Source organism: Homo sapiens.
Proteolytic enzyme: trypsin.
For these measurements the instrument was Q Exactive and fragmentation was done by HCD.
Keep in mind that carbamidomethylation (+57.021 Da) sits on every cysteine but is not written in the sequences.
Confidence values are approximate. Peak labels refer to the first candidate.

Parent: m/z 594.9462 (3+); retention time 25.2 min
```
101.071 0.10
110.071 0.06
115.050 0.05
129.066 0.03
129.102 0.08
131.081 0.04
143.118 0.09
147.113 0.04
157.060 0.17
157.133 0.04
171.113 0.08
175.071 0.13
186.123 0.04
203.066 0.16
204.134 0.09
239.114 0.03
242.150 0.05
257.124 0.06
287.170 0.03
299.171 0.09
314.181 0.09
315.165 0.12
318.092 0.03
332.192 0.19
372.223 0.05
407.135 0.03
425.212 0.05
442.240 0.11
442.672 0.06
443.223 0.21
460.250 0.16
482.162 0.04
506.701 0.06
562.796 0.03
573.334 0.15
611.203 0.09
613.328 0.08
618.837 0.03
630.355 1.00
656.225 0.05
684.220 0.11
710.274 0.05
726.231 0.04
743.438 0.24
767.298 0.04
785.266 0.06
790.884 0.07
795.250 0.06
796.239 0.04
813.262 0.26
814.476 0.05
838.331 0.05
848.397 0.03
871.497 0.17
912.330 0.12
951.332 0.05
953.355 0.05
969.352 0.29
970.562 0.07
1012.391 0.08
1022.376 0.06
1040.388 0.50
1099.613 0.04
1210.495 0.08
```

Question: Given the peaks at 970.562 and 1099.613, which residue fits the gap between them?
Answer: That is a gap of 129.051, so it matches glutamate (E) (residue mass 129.043).

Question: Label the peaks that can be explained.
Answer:
101.07 imm Q
110.07 imm H
129.07 int(GA)
129.10 y1-H2O
143.12 int(LG-CO)
147.11 y1
171.11 int(LG)
175.07 a2
186.12 y2-H2O
203.07 b2
204.13 y2
242.15 int(LQ)
257.12 int(QQ)
287.17 y5(2+)
299.17 int(GLQ)
314.18 y3-H2O
315.17 y3-NH3
318.09 b3
332.19 y3
372.22 y7(2+)
407.14 b7(2+)
442.24 y4-H2O
443.22 y4-NH3
460.25 y4
482.16 int(DNDH)
573.33 y5
613.33 y6-NH3
618.84 y12(2+)
630.36 y6
656.23 a6
684.22 b6
743.44 y7
785.27 a7
790.88 y15(2+)
795.25 b7-H2O
796.24 b7-NH3
813.26 b7
814.48 y8
848.40 y16(2+)
871.50 y9
912.33 b8
951.33 b9-H2O
969.35 b9
970.56 y10
1012.39 a10
1022.38 b10-H2O
1040.39 b10
1099.61 y11
1210.50 b12

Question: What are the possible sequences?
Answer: SDDNDHEVGALGLQQGK
Match probability: 0.99